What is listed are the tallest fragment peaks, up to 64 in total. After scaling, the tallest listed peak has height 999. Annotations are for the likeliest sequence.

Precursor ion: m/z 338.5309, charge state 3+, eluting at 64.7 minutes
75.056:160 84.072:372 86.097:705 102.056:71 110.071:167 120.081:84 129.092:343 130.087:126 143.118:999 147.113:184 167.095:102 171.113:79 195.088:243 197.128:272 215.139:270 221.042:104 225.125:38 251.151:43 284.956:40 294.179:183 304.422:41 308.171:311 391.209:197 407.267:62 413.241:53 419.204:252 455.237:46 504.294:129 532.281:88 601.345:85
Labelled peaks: 147.11 is y1 | 294.18 is y2 | 407.27 is y3 | 601.35 is y5 | 171.11 is b2 | 413.24 is b4 | 130.09 is y1-NH3 | 143.12 is a2 | 167.10 is int GH-CO | 195.09 is int GH | 251.15 is int HI | 308.17 is int IGH | 455.24 is int GHIF | 86.10 is imm. L/I | 102.06 is imm. E | 110.07 is imm. H | 120.08 is imm. F
Top candidate: GIEIGHIFK
Certainty: confident
Mods: none
Molecular formula: C48H76N12O12
Precursor error: +0.3 ppm
Matched intensity: 61%
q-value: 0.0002
Neutral mass: 1012.571 Da
Order not shown by the fragments: G1-I2, E3-I4, G5-H6

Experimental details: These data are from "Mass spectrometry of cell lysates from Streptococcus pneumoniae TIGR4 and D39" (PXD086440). Organisms in this study: Streptococcus pneumoniae TIGR4 and Streptococcus pneumoniae D39. The sample was digested using trypsin. Spectra from Q Exactive HF.